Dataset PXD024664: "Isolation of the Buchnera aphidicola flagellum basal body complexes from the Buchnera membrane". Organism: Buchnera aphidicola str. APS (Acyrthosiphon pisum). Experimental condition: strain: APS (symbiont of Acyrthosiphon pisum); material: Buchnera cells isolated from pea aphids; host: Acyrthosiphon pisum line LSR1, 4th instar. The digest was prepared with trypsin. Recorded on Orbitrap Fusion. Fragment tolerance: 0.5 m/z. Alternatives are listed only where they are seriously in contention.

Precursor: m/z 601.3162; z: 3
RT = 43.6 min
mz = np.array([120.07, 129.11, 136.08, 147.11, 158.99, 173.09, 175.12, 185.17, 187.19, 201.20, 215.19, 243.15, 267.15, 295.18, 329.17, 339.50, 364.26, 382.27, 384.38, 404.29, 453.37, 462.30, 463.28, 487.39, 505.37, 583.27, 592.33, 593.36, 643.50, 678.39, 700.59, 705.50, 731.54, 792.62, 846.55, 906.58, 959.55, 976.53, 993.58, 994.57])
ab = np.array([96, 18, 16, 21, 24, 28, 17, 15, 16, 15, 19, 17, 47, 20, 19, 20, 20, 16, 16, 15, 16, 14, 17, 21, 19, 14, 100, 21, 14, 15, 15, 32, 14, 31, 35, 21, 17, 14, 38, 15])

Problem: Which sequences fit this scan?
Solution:
1. FFSVQSISNSLSTASVK - near certain, 99%

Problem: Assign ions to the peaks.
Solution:
147.11 → y1
404.29 → y4
505.37 → y5
592.33 → y6
705.50 → y7
792.62 → y8
906.58 → y9
993.58 → y10
295.18 → b2
382.27 → b3
129.11 → y1-H2O
487.39 → y5-H2O
976.53 → y10-NH3
364.26 → b3-H2O
463.28 → b4-H2O
678.39 → b6-H2O
267.15 → a2
120.07 → Imm-F
593.36 → y6+i
994.57 → y10+i

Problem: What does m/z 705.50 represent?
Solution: The ion y7 gives the peak at m/z 705.50; it corresponds to the last 7 residues (LSTASVK), charge 1+.